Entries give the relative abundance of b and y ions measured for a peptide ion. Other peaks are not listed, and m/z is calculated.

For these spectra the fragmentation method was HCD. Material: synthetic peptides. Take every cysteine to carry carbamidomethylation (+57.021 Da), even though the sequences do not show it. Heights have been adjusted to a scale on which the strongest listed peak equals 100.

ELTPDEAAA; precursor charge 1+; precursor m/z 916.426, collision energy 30
<peaks>
161.092	2 <y2+>
243.134	10 <b2+>
344.182	9 <b3+>
361.172	5 <y4+>
573.251	100 <y6+>
674.299	20 <y7+>
685.304	7 <b6+>
756.341	11 <b7+>
827.378	5 <b8+>
</peaks>

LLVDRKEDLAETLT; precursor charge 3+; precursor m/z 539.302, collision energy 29
<peaks>
120.066	100 <y1+>
227.175	44 <b2+>
233.150	8 <y2+>
326.244	4 <b3+>
427.758	2 <b7++>
441.271	3 <b4+>
485.272	7 <b8++>
541.814	7 <b9++>
577.332	10 <b10++>
641.854	25 <b11++>
692.378	68 <b12++>
695.365	3 <y12++>
748.920	15 <b13++>
854.509	3 <b7+>
969.536	7 <b8+>
1082.620	6 <b9+>
1153.658	2 <b10+>
1282.700	3 <b11+>
</peaks>

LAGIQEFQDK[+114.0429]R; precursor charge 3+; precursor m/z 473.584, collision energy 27
<peaks>
175.119	33 <y1+>
185.128	64 <b2+>
209.132	6 <y2++>
242.150	23 <b3+>
404.209	8 <y5++>
417.257	46 <y2+>
483.293	6 <b5+>
532.284	63 <y3+>
532.760	27 <y7++>
589.302	24 <y8++>
612.335	14 <b6+>
617.812	34 <y9++>
653.331	100 <y10++>
660.342	73 <y4+>
807.411	53 <y5+>
936.453	45 <y6+>
1064.512	22 <y7+>
</peaks>

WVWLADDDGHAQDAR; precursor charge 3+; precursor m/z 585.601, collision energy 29
<peaks>
175.119	8 <y1+>
246.156	79 <y2+>
286.155	48 <b2+>
349.172	4 <y6++>
361.183	6 <y3+>
377.683	9 <y7++>
435.197	9 <y8++>
472.234	11 <b3+>
489.242	10 <y4+>
492.710	12 <y9++>
550.224	23 <y10++>
560.279	22 <y5+>
585.318	67 <b4+>
585.742	100 <y11++>
633.781	3 <b11++>
642.284	72 <y12++>
697.338	6 <y6+>
735.324	91 <y13++>
754.359	12 <y7+>
784.858	9 <y14++>
869.386	7 <y8+>
984.413	7 <y9+>
1099.440	10 <y10+>
1170.477	24 <y11+>
1283.561	4 <y12+>
</peaks>

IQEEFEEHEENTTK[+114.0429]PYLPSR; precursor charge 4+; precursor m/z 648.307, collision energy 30
<peaks>
175.119	2 <y1+>
242.150	19 <b2+>
359.204	21 <y3+>
366.706	25 <y6++>
371.193	3 <b3+>
472.288	12 <y4+>
487.775	8 <y7++>
500.235	1 <b4+>
538.298	1 <y8++>
620.275	1 <b14+++>
635.351	10 <y5+>
707.792	2 <b11++>
732.404	100 <y6+>
758.315	3 <b12++>
783.693	2 <y18+++>
808.839	1 <b13++>
826.379	1 <y19+++>
843.416	1 <y13++>
972.458	1 <y15++>
974.542	4 <y7+>
1045.993	2 <y16++>
1075.589	1 <y8+>
</peaks>

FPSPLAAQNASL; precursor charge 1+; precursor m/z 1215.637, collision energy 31
<peaks>
219.134	7 <y2+>
245.128	24 <b2+>
332.160	36 <b3+>
532.273	18 <y5+>
542.297	54 <b5+>
603.310	12 <y6+>
613.334	93 <b6+>
674.347	12 <y7+>
684.372	74 <b7+>
812.430	77 <b8+>
884.484	100 <y9+>
926.473	40 <b9+>
971.516	11 <y10+>
997.510	46 <b10+>
1068.568	14 <y11+>
1084.542	16 <b11+>
</peaks>

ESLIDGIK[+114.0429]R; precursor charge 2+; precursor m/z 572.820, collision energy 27
<peaks>
175.119	6 <y1+>
217.082	10 <b2+>
330.166	17 <b3+>
408.240	8 <y6++>
417.257	12 <y2+>
443.250	4 <b4+>
464.782	9 <y7++>
508.298	4 <y8++>
530.341	5 <y3+>
587.362	34 <y4+>
702.389	100 <y5+>
815.473	41 <y6+>
928.557	9 <y7+>
</peaks>

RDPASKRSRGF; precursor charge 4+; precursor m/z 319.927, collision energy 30
<peaks>
166.086	2 <y1+>
223.108	2 <y2+>
272.135	100 <b2+>
311.675	3 <y5++>
328.180	2 <b6++>
335.858	11 <y9+++>
369.188	19 <b3+>
375.722	5 <y6++>
379.209	2 <y3+>
419.238	59 <y7++>
440.225	3 <b4+>
454.757	68 <y8++>
466.241	6 <y4+>
503.283	1 <y9++>
</peaks>

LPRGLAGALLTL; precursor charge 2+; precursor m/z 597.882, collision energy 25
<peaks>
132.102	5 <y1+>
233.150	100 <y2+>
346.234	13 <y3+>
367.245	1 <b3+>
368.727	13 <b8++>
425.269	70 <b9++>
459.318	4 <y4+>
481.811	55 <b10++>
532.335	78 <b11++>
537.351	3 <b5+>
541.340	2 <y11++>
608.388	6 <b6+>
665.409	2 <b7+>
736.446	32 <b8+>
849.531	89 <b9+>
962.615	93 <b10+>
1063.662	4 <b11+>
</peaks>

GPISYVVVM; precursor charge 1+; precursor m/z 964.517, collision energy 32
<peaks>
155.081	52 <b2+>
249.127	22 <y2+>
268.166	52 <b3+>
355.198	48 <b4+>
518.261	55 <b5+>
617.329	100 <b6+>
716.398	49 <b7+>
</peaks>

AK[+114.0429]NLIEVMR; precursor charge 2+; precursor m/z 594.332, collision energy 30
<peaks>
175.119	8 <y1+>
306.159	8 <y2+>
314.182	15 <b2+>
405.228	12 <y3+>
428.225	8 <b3+>
507.276	1 <b8++>
534.270	33 <y4+>
541.309	6 <b4+>
558.813	12 <y8++>
647.354	39 <y5+>
654.393	4 <b5+>
760.439	28 <y6+>
783.436	1 <b6+>
874.482	100 <y7+>
882.504	2 <b7+>
</peaks>

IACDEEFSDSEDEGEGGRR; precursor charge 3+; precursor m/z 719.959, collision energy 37
<peaks>
175.119	28 <y1+>
185.128	24 <b2+>
223.135	2 <y4++>
316.167	9 <y6++>
331.220	1 <y2+>
345.159	7 <b3+>
380.688	42 <y7++>
388.242	2 <y3+>
438.202	11 <y8++>
445.263	16 <y4+>
460.186	2 <b4+>
502.723	4 <y9++>
546.239	100 <y10++>
574.306	2 <y5+>
603.753	11 <y11++>
631.327	16 <y6+>
647.269	35 <y12++>
720.803	53 <y13++>
760.370	28 <y7+>
785.324	33 <y14++>
849.846	49 <y15++>
875.397	5 <y8+>
907.359	39 <y16++>
987.374	33 <y17++>
1022.893	33 <y18++>
1091.471	8 <y10+>
1293.530	3 <y12+>
</peaks>

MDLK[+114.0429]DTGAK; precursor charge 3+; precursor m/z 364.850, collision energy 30
<peaks>
138.089	3 <y3++>
147.113	56 <y1+>
188.613	3 <y4++>
218.150	22 <y2+>
247.075	46 <b2+>
275.171	46 <y3+>
301.652	4 <b4++>
360.159	7 <b3+>
376.219	85 <y4+>
423.738	11 <y7++>
481.251	5 <y8++>
491.246	100 <y5+>
733.384	43 <y6+>
</peaks>

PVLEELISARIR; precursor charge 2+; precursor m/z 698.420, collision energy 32
<peaks>
175.119	50 <y1+>
197.128	100 <b2+>
310.213	50 <b3+>
439.255	25 <b4+>
479.296	50 <y8++>
568.298	50 <b5+>
600.359	75 <y10++>
602.373	50 <y5+>
649.893	25 <y11++>
681.382	50 <b6+>
715.457	25 <y6+>
828.541	25 <y7+>
957.584	25 <y8+>
1199.711	25 <y10+>
</peaks>